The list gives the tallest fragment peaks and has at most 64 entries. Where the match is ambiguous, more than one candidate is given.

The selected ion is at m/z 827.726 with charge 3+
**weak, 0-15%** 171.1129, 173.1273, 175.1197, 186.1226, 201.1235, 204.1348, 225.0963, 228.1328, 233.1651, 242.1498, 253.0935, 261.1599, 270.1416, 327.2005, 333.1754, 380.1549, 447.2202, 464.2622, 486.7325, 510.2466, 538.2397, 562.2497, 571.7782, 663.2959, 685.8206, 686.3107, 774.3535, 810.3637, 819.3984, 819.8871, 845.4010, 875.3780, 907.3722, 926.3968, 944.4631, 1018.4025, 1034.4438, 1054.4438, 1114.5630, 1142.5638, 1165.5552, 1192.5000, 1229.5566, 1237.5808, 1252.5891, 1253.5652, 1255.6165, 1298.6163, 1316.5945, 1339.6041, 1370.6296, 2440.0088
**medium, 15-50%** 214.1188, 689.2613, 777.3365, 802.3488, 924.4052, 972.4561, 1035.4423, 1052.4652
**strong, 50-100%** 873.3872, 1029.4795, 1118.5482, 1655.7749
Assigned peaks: 171.1129 internal AV, 173.1273 internal LS-CO, 186.1226 y1-H2O, 201.1235 internal LS, 204.1348 y1, 228.1328 internal NL, 242.1498 internal LQ, 333.1754 y2, 447.2202 y3, 486.7325 b8^2+, 562.2497 y4, 571.7782 b10^2+, 663.2959 y5, 689.2613 b5, 774.3535 a6, 777.3365 y6, 802.3488 b6, 873.3872 b7, 907.3722 y7-NH3, 924.4052 y7, 944.4631 a8, 972.4561 b8, 1029.4795 b9, 1034.4438 y8-H2O, 1035.4423 y8-NH3, 1052.4652 y8, 1114.5630 a10, 1142.5638 b10, 1165.5552 y9, 1252.5891 y10, 1298.6163 b12-H2O, 1339.6041 y11
Leading candidate: REC[+57.0215]ENLAVGLSSLQFNTDNEK[+57.0215] (0.70) / REC[+57.0215]ENLAVGLSSLQFNTDNE[+57.0215]K (0.05)
Observed mass: 2480.156 Da

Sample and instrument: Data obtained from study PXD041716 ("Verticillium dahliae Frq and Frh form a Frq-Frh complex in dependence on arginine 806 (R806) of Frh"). Sample organism: Verticillium dahliae JR2. Recorded for this sample: strain: JR2; material: mycelium; medium: simulated xylem medium; time: 2 days; extract: GFP pull-down eluate. The digesting enzyme was trypsin. What were the spectra measured on? Q Exactive HF. Charge deconvolution was applied to those fragments whose charge was readable.